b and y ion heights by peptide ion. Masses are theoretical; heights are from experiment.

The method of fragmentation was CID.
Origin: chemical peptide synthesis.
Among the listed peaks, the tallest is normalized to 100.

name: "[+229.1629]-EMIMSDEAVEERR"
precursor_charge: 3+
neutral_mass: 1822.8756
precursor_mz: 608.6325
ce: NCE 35
moz: [175.1190,230.6350,295.1562,331.2201,344.6905,359.2128,380.2090,444.7303,460.2627,490.2533,502.2438,545.7598,589.3052,603.3373,667.8221,688.3737,733.3423,734.3778,759.4108,821.4099,825.3892,888.4534,936.4368,1065.4794,1090.5123,1136.5165]
height: [6,24,2,16,4,9,33,100,8,35,4,8,24,4,8,7,29,38,36,11,68,5,63,19,2,11]
annotation: ["y1","y3(2+)","y4(2+)","y2","y5(2+)","b1","y6(2+)","y7(2+)","y3","b2","y8(2+)","y9(2+)","y4","b3","y11(2+)","y5","y12(2+)","b4","y6","b5","b12(2+)","y7","b6","b7","y9","b8"]

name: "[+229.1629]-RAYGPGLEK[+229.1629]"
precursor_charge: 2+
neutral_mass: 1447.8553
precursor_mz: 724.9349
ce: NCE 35
moz: [376.2757,386.2713,386.7419,415.2527,416.2374,457.3084,472.7794,496.7843,505.3183,532.3029,537.3007,618.4024,620.3718,675.4238,677.3932,772.4766,774.4460,829.4981,831.4675,944.5515,992.5614,1063.5985,1073.5941]
height: [100,30,5,3,4,10,3,1,28,2,24,15,27,20,72,43,5,51,7,18,28,71,90]
annotation: ["y1","b1","y5(2+)","y6(2+)","b6(2+)","b2","b7(2+)","y7(2+)","y2","y8(2+)","b8(2+)","y3","b3","y4","b4","y5","b5","y6","b6","b7","y7","y8","b8"]

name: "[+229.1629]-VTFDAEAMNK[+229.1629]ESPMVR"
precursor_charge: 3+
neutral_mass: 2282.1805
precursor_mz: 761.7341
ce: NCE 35
moz: [329.2386,430.2863,502.2806,538.3102,577.3547,589.3126,595.3317,660.8519,692.3817,696.3705,718.3552,763.4188,783.4235,796.4103,847.9448,853.9238,891.4608,892.4614,927.4580,939.9872,963.4985,977.9818,1005.5074,1055.0416,1075.6132,1094.5389,1189.6560,1208.5819,1320.6965,1391.7336]
height: [10,6,11,4,6,35,10,8,62,47,21,3,10,100,57,17,29,25,8,3,15,54,20,47,3,4,4,3,2,2]
annotation: ["b1","b2","y4","y7(2+)","b3","y5","y8(2+)","y9(2+)","b4","y10(2+)","y6","b5","b10(2+)","y12(2+)","b11(2+)","y13(2+)","b12(2+)","b6","y14(2+)","b13(2+)","b7","y15(2+)","b14(2+)","b15(2+)","y7","b8","y8","b9","y9","y10"]

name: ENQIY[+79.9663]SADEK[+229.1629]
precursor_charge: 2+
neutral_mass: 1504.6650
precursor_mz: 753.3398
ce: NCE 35
moz: [244.0928,372.1514,376.2757,485.2354,505.3183,511.2257,567.7677,620.3453,631.7970,688.8185,691.3824,728.2651,778.4144,815.2971,886.3342,1001.3612,1021.4441,1130.4038,1134.5282]
height: [2,7,36,11,27,2,20,47,27,5,27,20,100,3,5,5,83,6,21]
annotation: ["b2","b3","y1","b4","y2","y6(2+)","y7(2+)","y3","y8(2+)","y9(2+)","y4","b5","y5","b6","b7","b8","y6","b9","y7"]

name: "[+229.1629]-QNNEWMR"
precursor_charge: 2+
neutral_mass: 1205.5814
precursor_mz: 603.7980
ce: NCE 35
moz: [175.1190,306.1594,358.2288,368.1658,472.2717,492.2387,586.3146,621.2814,715.3572,735.3243,849.3672,901.4365,1032.4771]
height: [8,4,15,2,12,59,51,5,100,7,21,44,32]
annotation: ["y1","y2","b1","y5(2+)","b2","y3","b3","y4","b4","y5","y6","b5","b6"]

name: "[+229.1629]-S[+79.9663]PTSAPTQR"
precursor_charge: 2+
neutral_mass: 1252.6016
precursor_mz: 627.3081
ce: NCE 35
moz: [397.1686,501.2780,572.3151,595.2690,659.3471,753.3381,760.3948,857.4476,1079.4972]
height: [45,20,16,7,7,3,1,100,2]
annotation: ["b1","y4","y5","b3","y6","b5","y7","y8","b8"]

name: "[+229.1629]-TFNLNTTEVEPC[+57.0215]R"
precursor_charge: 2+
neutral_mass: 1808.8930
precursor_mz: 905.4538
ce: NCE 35
moz: [331.2179,432.2024,478.2863,496.2293,561.2449,592.3292,660.3134,705.4133,789.3560,819.4562,890.4036,920.5039,991.4513,1021.5516,1105.4943,1150.5941,1218.5784,1249.6626,1332.6212,1378.7052,1479.6897,1635.7886]
height: [16,100,14,2,13,44,49,26,21,29,23,26,22,16,41,52,20,33,21,88,22,8]
annotation: ["b1","y3","b2","y8(2+)","y4","b3","y5","b4","y6","b5","y7","b6","y8","b7","y9","b8","y10","b9","y11","b10","y12","b12"]